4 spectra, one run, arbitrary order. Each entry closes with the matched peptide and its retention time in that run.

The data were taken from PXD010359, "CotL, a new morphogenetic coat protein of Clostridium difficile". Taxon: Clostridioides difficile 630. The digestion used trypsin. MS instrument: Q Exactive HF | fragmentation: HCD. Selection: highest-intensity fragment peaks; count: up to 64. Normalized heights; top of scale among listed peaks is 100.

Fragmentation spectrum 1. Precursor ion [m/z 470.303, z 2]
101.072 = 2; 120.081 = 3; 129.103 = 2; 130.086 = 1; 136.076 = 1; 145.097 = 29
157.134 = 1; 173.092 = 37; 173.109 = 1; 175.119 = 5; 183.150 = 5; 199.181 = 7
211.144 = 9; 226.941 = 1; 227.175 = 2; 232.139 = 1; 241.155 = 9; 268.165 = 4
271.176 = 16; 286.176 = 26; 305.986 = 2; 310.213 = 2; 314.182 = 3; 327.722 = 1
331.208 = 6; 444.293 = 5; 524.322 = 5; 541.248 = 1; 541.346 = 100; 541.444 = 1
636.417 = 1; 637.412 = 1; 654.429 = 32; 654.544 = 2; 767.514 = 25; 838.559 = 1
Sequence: TAILPLVGR [99%]
Labelled peaks: y1+ +R (175.119), y2+ +G (232.139), y3+ +V (331.208), y4+ +L (444.293), y5+ +P (541.346), y5++ (271.176), y6+ +L (654.429), y6++ (327.722), y7+ +I (767.514), y8+ +A (838.559), b2+ +TA (173.092), b3+ +I (286.176), y3-NH3+ (314.182), y5-NH3+ (524.322), b3-H2O+ (268.165), a2+ (145.097), int LP-CO (183.150), int IL-CO (199.181), int LP (211.144), int IL (227.175), int PLV (310.213)
Recorded at 71.0 min

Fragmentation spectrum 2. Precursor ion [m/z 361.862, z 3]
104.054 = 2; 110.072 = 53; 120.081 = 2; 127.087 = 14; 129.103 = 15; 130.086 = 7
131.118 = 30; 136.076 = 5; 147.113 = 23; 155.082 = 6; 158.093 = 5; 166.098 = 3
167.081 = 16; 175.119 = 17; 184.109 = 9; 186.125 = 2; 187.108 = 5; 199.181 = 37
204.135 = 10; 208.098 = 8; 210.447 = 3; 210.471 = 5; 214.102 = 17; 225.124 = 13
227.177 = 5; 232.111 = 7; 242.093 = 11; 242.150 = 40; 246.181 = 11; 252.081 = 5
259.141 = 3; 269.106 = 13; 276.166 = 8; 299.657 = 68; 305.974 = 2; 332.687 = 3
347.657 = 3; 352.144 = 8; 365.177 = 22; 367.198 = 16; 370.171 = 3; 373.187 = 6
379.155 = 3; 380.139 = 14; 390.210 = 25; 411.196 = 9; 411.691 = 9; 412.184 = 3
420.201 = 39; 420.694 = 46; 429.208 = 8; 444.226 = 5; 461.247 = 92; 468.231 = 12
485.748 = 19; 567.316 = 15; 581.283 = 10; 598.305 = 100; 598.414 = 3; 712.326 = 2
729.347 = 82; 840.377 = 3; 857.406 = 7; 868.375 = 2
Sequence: ILQMHANTR [99%]
Labelled peaks: y1+ +R (175.119), y2+ +T (276.166), y3+ +N (390.210), y4+ +A (461.247), y5+ +H (598.305), y5++ (299.657), y6+ +M (729.347), y6++ (365.177), y7+ +Q (857.406), y7++ (429.208), y8++ +L (485.748), b2+ +IL (227.177), y1-NH3+ (158.093), y2-NH3+ (259.141), y3-NH3+ (373.187), y5-NH3+ (581.283), y6-NH3+ (712.326), y7-NH3+ (840.377), y7-H2O++ (420.201), y7-NH3++ (420.694), a2+ (199.181), int LQ (242.150), int MH (269.106), imm. M (104.054), imm. H (110.072)
Recorded at 22.1 min

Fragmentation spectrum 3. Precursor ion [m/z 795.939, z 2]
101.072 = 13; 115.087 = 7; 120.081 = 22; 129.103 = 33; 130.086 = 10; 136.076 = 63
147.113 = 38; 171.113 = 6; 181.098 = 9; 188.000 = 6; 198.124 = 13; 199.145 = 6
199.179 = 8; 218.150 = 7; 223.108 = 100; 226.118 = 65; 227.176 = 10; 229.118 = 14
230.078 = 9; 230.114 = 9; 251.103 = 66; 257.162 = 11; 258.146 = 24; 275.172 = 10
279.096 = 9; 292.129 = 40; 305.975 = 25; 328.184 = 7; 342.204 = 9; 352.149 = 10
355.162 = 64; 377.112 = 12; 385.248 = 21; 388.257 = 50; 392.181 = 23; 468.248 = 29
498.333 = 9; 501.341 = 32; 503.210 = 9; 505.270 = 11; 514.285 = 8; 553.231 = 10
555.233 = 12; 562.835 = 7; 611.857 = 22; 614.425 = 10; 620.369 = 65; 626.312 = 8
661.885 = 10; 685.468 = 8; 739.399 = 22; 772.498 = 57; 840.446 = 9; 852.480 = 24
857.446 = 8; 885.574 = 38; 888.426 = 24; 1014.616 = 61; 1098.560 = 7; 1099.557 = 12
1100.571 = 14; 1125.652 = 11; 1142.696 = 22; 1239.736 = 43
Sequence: SYTPQEISAIILQK [99%]
Labelled peaks: y1+ +K (147.113), y2+ +Q (275.172), y3+ +L (388.257), y4+ +I (501.341), y5+ +I (614.425), y6+ +A (685.468), y7+ +S (772.498), y8+ +I (885.574), y9+ +E (1014.616), y10+ +Q (1142.696), y11+ +P (1239.736), y11++ (620.369), b2+ +SY (251.103), b3+ +T (352.149), y1-H2O+ (129.103), y1-NH3+ (130.086), y2-H2O+ (257.162), y2-NH3+ (258.146), y10-NH3+ (1125.652), y10-H2O++ (562.835), y11-NH3++ (611.857), y12-H2O++ (661.885), b8-H2O+ (888.426), a2+ (223.108), int PQ-CO (198.124), int II-CO (199.179), int PQ (226.118), int II (227.176), int PQE (355.162), int ISAI (385.248), int PQEI (468.248), int PQEISA (626.312), imm. Q (101.072), imm. Y (136.076)
Recorded at 85.5 min

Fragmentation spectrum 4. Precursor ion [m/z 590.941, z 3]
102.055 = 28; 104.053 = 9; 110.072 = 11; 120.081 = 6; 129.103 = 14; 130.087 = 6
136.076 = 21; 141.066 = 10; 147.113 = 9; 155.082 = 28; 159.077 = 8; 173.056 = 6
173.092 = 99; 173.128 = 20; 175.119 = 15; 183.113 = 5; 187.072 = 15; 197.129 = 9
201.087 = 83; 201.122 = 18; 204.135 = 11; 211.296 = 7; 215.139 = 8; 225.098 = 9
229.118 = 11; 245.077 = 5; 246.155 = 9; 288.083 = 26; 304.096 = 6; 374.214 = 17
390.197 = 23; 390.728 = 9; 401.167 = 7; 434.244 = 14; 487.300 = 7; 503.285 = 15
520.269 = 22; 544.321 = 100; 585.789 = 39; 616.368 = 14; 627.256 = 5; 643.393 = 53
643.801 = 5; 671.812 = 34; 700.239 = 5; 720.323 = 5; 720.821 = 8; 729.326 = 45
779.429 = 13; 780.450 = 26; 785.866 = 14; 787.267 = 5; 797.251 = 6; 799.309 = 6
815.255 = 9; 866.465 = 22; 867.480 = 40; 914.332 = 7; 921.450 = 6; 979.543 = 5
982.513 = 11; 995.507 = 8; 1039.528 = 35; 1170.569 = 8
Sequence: AEIDGDMGDSHVGLQAR [99%]
Labelled peaks: y1+ +R (175.119), y2+ +A (246.155), y3+ +Q (374.214), y4+ +L (487.300), y5+ +G (544.321), y6+ +V (643.393), y7+ +H (780.450), y7++ (390.728), y8+ +S (867.480), y8++ (434.244), y9+ +D (982.513), y10+ +G (1039.528), y10++ (520.269), y11+ +M (1170.569), y11++ (585.789), y13++ +GD (671.812), y14++ +D (729.326), y15++ +I (785.866), b2+ +AE (201.087), y14-H2O++ (720.323), a2+ (173.092), int DG (173.056), int ID-CO (201.122), int SH (225.098), int ID (229.118), int DGD (288.083), int GDM (304.096), int IDGD (401.167), imm. E (102.055), imm. M (104.053), imm. H (110.072), y14-H2O++ iso1 (720.821)
Further peaks fit a co-eluting peptide: ADESYLIGEGK, 2+, precursor 591.29. Ions: y1+ (147.113), b2+ (187.072), y2+ (204.135), y4+ (390.197), y5+ (503.285), y6+ (616.368), y7+ (779.429), y8+ (866.465), y9+ (995.507)
Recorded at 41.8 min